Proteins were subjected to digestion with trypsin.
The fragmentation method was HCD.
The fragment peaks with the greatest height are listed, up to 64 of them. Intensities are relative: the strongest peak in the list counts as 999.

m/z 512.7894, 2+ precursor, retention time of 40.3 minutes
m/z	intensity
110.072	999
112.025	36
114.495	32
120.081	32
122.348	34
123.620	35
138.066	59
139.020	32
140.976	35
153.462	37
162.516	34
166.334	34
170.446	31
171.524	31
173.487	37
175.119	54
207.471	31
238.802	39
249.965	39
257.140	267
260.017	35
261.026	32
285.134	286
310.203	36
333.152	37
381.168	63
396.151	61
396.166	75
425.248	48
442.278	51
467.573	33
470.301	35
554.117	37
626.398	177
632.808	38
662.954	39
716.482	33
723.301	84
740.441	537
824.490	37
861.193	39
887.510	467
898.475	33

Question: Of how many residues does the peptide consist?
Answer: 9 residues.

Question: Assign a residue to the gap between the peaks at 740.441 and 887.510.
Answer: The peaks are 147.069 apart, matching phenylalanine (F) with residue mass 147.068.

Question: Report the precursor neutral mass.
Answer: That works out to 1023.564 Da: (m/z − 1.00728) × 2.

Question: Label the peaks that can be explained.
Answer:
175.119,y1
442.278,y4
626.398,y6
740.441,y7
887.510,y8
285.134,b2
425.248,y4-17
381.168,b3-18
257.140,a2
110.072,H immonium
120.081,F immonium

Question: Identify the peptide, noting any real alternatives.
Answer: HFNLAPLGR, confident, 99%

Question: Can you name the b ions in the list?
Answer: b2.